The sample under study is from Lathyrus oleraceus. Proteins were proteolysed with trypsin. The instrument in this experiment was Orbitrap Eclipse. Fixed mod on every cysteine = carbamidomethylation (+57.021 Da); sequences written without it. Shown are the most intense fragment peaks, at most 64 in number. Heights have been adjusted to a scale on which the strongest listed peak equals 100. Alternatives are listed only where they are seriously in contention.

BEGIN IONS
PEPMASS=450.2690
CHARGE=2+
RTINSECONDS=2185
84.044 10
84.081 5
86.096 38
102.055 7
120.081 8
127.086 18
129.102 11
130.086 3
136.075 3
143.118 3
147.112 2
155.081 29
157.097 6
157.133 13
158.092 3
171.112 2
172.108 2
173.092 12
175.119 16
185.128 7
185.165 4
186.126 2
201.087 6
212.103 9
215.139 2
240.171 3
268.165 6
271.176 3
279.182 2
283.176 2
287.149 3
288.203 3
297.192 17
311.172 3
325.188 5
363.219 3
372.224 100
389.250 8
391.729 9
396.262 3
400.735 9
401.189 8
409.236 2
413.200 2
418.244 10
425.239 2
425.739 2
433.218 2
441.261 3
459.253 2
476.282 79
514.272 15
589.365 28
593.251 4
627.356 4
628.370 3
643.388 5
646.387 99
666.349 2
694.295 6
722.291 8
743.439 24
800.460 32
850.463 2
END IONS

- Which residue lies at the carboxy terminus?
  Arginine [R].

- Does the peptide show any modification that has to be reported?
  No, none.

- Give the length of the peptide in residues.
  Peptide length = 9 residues.

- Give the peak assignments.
    175.119 y1 +R
  288.203 y2 +L
  389.250 y3 +T
  476.282 y4 +S
  589.365 y5 +I
  646.387 y6 +G
  743.439 y7 +P
  372.224 y7++
  800.460 y8 +G
  400.735 y8++
  157.097 b2 +VG
  311.172 b4 +PG
  158.092 y1-NH3
  271.176 y2-NH3
  459.253 y4-NH3
  628.370 y6-H2O
  363.219 y7-H2O++
  391.729 y8-H2O++
  129.102 a2
  283.176 a4
  441.261 p-H2O++
  127.086 GP-CO internal
  143.118 GI-CO internal
  155.081 GP internal
  171.112 GI internal
  212.103 GPG internal
  215.139 TL internal
  268.165 PGI internal
  325.188 GPGI internal
  86.096 immonium L/I

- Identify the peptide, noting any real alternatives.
  VGPGISTLR - 0.99

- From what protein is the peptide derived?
  Myb-like domain-containing protein (KIW84_054049, A0A9D5AGZ2, Pisum sativum), residues 657 to 665.

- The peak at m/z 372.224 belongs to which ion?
  m/z 372.224 is y7++: the last 7 residues (PGISTLR), charge 2+.